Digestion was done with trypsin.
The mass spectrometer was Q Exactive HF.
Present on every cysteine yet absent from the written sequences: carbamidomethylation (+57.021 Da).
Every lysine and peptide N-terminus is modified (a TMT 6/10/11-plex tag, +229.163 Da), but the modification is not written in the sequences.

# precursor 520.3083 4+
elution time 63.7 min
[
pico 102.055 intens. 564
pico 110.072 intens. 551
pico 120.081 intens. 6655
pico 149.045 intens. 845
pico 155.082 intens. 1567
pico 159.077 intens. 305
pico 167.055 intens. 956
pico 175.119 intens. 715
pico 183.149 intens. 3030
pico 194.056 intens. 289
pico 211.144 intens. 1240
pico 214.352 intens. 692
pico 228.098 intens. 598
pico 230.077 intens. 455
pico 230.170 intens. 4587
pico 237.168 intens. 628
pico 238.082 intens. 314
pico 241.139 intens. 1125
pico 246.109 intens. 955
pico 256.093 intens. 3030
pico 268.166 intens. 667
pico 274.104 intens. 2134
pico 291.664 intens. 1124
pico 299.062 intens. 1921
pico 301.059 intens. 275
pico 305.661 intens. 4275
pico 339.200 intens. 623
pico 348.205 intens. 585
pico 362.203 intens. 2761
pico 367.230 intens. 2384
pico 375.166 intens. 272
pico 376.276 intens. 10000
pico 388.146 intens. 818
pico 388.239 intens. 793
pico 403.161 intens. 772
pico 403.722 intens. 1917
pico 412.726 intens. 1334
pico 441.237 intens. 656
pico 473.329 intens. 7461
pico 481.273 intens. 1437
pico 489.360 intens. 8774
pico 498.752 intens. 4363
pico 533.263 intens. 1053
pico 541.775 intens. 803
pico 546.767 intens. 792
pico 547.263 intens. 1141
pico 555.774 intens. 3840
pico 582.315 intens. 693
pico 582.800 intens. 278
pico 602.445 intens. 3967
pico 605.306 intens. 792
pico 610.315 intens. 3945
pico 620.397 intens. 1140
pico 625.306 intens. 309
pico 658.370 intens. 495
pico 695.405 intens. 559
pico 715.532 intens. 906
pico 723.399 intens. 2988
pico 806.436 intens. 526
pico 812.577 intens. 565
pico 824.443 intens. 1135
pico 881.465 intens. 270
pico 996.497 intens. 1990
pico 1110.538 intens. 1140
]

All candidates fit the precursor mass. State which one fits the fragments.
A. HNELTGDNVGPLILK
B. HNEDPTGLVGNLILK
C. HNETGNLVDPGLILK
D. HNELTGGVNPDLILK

Option A, HNELTGDNVGPLILK.

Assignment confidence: firm
Matched peaks: 376.276 y1 | 489.360 y2 | 602.445 y3 | 715.532 y4 | 812.577 y5 | 367.230 b1 | 481.273 b2 | 241.139 b2++ | 610.315 b3 | 305.661 b3++ | 723.399 b4 | 362.203 b4++ | 824.443 b5 | 412.726 b5++ | 881.465 b6 | 441.237 b6++ | 996.497 b7 | 498.752 b7++ | 1110.538 b8 | 555.774 b8++ | 605.306 b9++ | 806.436 b5-H2O | 403.722 b5-H2O++ | 546.767 b8-H2O++ | 547.263 b8-NH3++ | 625.306 b10-NH3++ | 582.315 a3 | 695.405 a4 | 155.082 internal-GP | 159.077 internal-TG | 183.149 internal-PL-CO | 211.144 internal-PL | 230.077 internal-DN | 256.093 internal-TGD-H2O | 268.166 internal-GPL | 274.104 internal-TGD | 388.146 internal-TGDN | 102.055 imm E | 110.072 imm H | 230.170 intact tag